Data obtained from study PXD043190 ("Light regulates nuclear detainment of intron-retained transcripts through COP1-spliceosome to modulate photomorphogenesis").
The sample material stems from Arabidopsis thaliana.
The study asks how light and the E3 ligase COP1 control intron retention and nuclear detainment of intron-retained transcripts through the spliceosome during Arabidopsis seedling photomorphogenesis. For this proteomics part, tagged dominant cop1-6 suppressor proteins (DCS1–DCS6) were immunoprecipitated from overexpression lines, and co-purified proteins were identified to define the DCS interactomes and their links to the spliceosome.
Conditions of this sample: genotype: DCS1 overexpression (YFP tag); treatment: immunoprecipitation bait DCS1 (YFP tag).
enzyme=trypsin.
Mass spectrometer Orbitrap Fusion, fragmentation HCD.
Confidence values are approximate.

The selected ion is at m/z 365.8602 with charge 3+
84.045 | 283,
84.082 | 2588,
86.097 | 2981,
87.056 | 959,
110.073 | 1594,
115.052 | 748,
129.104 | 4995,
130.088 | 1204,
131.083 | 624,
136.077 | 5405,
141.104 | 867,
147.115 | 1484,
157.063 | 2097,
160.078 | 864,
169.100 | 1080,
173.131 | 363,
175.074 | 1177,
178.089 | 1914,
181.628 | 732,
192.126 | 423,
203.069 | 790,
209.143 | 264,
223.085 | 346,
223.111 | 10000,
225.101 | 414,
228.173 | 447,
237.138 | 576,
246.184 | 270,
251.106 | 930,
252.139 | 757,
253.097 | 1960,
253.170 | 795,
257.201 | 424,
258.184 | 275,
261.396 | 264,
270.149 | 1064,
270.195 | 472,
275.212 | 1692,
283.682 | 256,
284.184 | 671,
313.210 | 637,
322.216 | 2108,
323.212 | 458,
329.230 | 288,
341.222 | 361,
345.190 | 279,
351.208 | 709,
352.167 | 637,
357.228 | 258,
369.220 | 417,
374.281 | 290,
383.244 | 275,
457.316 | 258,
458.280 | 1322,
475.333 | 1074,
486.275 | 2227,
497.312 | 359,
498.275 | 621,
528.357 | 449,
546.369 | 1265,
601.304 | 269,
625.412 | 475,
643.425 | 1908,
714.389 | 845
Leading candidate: SYSDPATVKK
Match confidence: 0.99
Other candidates: none
PTMs: none; Precursor error: -1.8 ppm; Bonds covered: 7 of 9; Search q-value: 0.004; Residues whose order the peaks leave open: S1-Y2, S3-D4
What each peak is: 84.08 -> imm K-NH3; 129.10 -> y1-H2O; 130.09 -> y1-NH3; 136.08 -> imm Y; 141.10 -> internal-PA-CO; 147.12 -> y1; 169.10 -> internal-PA; 175.07 -> internal-SD-CO; 203.07 -> internal-SD; 223.11 -> a2; 228.17 -> internal-VK; 251.11 -> b2; 252.14 -> internal-PAT-H2O; 257.20 -> y2-H2O; 258.18 -> y2-NH3; 270.15 -> internal-PAT; 275.21 -> y2; 313.21 -> y6-H2O++; 322.22 -> y6++; 369.22 -> internal-PATV; 374.28 -> y3; 457.32 -> y4-H2O; 475.33 -> y4; 528.36 -> y5-H2O; 546.37 -> y5; 625.41 -> y6-H2O; 643.43 -> y6